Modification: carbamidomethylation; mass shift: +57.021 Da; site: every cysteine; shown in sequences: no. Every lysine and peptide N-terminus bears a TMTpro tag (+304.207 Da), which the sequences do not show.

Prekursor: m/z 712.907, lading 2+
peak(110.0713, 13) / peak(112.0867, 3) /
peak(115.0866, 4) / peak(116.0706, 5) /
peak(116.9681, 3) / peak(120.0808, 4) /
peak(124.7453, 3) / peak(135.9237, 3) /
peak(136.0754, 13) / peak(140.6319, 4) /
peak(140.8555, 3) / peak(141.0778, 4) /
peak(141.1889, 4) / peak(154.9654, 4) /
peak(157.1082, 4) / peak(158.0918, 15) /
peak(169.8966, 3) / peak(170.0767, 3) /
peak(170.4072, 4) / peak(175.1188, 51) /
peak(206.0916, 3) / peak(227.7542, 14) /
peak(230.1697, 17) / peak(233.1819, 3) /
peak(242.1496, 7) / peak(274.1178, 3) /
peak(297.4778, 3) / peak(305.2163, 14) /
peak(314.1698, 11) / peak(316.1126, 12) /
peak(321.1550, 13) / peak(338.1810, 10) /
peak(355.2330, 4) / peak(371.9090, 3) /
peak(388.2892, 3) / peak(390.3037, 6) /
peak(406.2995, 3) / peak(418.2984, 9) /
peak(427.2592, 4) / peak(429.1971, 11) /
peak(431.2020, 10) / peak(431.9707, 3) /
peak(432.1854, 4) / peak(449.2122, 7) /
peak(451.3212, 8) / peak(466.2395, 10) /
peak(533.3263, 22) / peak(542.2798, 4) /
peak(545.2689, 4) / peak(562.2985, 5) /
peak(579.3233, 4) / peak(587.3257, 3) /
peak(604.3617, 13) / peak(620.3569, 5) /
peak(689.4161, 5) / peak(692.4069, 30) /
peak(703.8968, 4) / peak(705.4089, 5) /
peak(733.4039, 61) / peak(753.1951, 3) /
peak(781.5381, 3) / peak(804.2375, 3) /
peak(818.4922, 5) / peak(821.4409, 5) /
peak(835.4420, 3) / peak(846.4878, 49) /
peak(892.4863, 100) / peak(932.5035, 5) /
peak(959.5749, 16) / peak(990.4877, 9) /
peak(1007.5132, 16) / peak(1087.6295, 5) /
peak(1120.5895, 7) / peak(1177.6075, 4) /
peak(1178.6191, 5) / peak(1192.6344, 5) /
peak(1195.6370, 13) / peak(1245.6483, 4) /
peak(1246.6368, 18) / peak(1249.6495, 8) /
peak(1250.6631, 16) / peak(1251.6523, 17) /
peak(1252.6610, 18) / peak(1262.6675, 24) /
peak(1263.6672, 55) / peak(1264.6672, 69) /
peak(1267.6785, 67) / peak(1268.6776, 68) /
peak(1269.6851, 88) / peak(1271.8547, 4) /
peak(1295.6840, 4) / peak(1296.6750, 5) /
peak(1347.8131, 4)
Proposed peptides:
1. LDAELIQYR, near certain, 99%
Monoisotopic mass: 1423.7996 Da
Explained intensity: 43%
Backbone bonds with an ion: 8 of 8
Precursor neutral mass: 1423.799 Da
Matched peaks:
112.0867 immonium R-NH3
136.0754 immonium Y
157.1082 y1-H2O
158.0918 y1-NH3
175.1188 y1
305.2163 whole tag
314.1698 int(AEL)
316.1126 int(DAE)
321.1550 y2-NH3
338.1810 y2
355.2330 int(LIQ)
390.3037 a1
418.2984 b1
429.1971 int(DAEL)
449.2122 y3-NH3
466.2395 y3
533.3263 b2
562.2985 y4-NH3
579.3233 y4
604.3617 b3
692.4069 y5
703.8968 parent-H2O²⁺
705.4089 a4
733.4039 b4
818.4922 a5
846.4878 b5
892.4863 y7
959.5749 b6
990.4877 y8-NH3
1007.5132 y8
1087.6295 b7

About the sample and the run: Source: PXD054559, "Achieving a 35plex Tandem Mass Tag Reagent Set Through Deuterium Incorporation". The sample material stems from Homo sapiens. Proteins were subjected to digestion with trypsin. Method used for fragmentation: HCD.